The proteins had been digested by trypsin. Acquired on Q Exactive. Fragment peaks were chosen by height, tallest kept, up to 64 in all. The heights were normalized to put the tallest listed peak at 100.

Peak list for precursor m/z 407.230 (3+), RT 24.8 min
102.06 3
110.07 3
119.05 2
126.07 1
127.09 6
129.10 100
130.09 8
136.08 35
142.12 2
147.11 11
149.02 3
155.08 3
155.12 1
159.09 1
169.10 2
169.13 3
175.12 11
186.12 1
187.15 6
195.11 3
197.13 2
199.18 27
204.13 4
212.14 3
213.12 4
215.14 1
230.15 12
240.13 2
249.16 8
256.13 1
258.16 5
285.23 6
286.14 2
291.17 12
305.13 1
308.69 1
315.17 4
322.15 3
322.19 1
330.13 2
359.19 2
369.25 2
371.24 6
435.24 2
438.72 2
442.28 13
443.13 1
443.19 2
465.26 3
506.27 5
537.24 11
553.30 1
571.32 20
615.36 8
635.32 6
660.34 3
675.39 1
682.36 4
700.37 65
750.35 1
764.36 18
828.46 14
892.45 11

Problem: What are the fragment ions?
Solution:
102.06,E immonium
175.12,y1
199.18,a2
258.16,y2-CH4SO
305.13,y2-NH3
322.15,y2
371.24,y3-CH4SO
435.24,y3
442.28,y4-CH4SO
506.27,y4
571.32,y5-CH4SO
635.32,y5
700.37,y6-CH4SO
764.36,y6
828.46,y7-CH4SO
892.45,y7

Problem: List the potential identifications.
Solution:
  LITKEEAIM[+15.9949]R: almost certain, 98%

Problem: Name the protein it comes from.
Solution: Pyruvate, phosphate dikinase (HMPREF9195_01459, A0AA87NQM2, Treponema medium), residues 373 to 382 (shared; other genes: 1).

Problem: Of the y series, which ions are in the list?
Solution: y1, y2, y3, y4, y5, y6 and y7.

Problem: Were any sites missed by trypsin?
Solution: 1, on the C-terminal side of K4.